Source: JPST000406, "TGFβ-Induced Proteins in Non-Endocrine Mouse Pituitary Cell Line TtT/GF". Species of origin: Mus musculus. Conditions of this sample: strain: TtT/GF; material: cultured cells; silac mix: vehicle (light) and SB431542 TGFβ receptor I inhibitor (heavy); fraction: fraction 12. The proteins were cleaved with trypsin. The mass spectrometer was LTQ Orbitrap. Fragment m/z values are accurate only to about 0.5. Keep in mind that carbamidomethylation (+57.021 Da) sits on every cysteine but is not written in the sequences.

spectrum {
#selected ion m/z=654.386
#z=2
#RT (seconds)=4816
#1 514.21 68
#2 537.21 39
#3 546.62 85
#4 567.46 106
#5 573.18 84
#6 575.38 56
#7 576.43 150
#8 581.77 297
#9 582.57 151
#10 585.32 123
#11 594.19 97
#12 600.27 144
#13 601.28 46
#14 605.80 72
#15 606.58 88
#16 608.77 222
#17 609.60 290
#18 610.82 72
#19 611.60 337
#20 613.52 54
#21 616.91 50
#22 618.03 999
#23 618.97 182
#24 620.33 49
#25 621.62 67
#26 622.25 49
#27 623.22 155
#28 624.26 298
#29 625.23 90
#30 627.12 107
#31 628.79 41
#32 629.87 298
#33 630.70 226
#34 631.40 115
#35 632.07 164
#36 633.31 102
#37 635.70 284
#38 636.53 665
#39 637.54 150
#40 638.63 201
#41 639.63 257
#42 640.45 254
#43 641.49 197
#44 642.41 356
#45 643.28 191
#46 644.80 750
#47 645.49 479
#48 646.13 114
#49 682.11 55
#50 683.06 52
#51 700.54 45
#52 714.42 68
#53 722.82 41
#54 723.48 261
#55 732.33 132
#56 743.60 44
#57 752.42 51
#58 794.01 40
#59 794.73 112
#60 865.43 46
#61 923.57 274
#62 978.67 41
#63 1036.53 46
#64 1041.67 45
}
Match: GTLIEAFPVLGGK(+6)
Posterior probability: 0.85
Modifications: a heavy SILAC label on K13; Molecular formula: C55[13C]6H100N14O17; Calculated mass: 1306.7592 Da; Intensity explained: 16%; Cleavages seen: 7 of 12; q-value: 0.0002; Species: Mus musculus; Neutral mass: 1306.757 Da
Annotated peaks: 514.21 (b5), 575.38 (y11(2+)), 576.43 (y6), 585.32 (b6), 645.49 (precursor-H2O(2+)), 714.42 (b7-H2O), 723.48 (y7), 732.33 (b7), 923.57 (y9), 1036.53 (y10), 1041.67 (b10)